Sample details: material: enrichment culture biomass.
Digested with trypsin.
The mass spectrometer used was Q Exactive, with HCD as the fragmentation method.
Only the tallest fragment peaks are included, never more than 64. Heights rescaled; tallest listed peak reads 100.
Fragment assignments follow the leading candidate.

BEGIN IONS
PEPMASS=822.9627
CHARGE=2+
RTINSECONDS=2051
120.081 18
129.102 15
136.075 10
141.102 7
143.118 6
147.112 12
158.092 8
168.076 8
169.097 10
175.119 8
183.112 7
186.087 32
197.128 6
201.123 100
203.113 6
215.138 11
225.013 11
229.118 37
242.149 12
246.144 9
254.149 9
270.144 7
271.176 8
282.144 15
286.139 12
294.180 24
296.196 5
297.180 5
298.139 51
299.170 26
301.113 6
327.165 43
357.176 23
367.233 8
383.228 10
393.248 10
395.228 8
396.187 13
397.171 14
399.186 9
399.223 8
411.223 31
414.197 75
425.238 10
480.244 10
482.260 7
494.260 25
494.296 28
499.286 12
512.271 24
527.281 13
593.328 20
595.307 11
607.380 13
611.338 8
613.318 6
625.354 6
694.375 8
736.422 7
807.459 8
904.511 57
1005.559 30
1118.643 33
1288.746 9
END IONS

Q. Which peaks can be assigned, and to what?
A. y1 +K = 147.112, y2 +F = 294.180, y3 +V = 393.248, y4 +T = 494.296, y5 +I = 607.380, y6 +E = 736.422, y7 +A = 807.459, y8 +P = 904.511, y9 +T = 1005.559, y10 +L = 1118.643, y12 +GI = 1288.746, b2 +DL = 229.118, b3 +Q = 357.176, b4 +G = 414.197, b5 +I = 527.281, y1-H2O = 129.102, y7-H2O++ = 395.228, b4-H2O = 396.187, b4-NH3 = 397.171, a2 = 201.123, a5 = 499.286, internal-PA-CO = 141.102, internal-QG-CO = 158.092, internal-PA = 169.097, internal-QG = 186.087, internal-LT-H2O = 197.128, internal-LT = 215.138, internal-LQ = 242.149, internal-TPA = 270.144, internal-PAE = 298.139, internal-LQG = 299.170, internal-LTPA = 383.228, internal-TPAE = 399.186, internal-PAEI = 411.223, internal-PAEIT = 512.271, internal-PAEITV = 611.338, immonium F = 120.081

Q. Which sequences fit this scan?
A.
* DLQGILTPAEITVFK, confident, 99%

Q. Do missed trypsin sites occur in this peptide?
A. No site was missed.

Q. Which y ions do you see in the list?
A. y1, y2, y3, y4, y5, y6, y7, y8, y9, y10 and y12.

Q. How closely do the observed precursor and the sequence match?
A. A theoretical m/z of 822.9640 puts the error at -1.6 ppm.